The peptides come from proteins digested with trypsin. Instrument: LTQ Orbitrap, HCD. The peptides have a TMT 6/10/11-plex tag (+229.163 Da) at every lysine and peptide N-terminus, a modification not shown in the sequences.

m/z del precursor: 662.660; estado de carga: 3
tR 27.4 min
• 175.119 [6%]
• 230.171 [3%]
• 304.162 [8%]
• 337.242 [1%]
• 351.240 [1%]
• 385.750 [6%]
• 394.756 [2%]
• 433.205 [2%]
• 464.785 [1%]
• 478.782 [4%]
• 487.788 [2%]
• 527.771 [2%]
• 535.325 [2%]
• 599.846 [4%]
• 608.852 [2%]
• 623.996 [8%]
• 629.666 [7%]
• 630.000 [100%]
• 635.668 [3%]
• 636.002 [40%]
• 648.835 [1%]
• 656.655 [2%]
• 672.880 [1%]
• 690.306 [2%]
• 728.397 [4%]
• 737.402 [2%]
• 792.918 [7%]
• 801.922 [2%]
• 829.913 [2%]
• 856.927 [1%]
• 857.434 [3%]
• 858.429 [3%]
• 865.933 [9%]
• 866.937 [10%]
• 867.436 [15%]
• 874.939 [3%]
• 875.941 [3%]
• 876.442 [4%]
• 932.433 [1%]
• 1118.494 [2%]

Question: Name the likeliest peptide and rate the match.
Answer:
* GGKS[Phospho]GELEQEEER: very high, 99%

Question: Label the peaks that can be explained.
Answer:
- 175.119: y1
- 230.171: tag ion
- 304.162: y2
- 351.240: b3²⁺
- 385.750: b4-H3PO4²⁺
- 433.205: y3
- 478.782: b6-H3PO4²⁺
- 527.771: b6²⁺
- 535.325: b7-H3PO4²⁺
- 599.846: b8-H3PO4²⁺
- 630.000: prec-H3PO4³⁺
- 648.835: b8²⁺
- 656.655: prec-H2O³⁺
- 690.306: y5
- 728.397: b10-H3PO4²⁺
- 792.918: b11-H3PO4²⁺
- 857.434: b12-H3PO4²⁺
- 932.433: y7
- 1118.494: y9

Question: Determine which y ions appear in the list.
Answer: y1, y2, y3, y5, y7 and y9.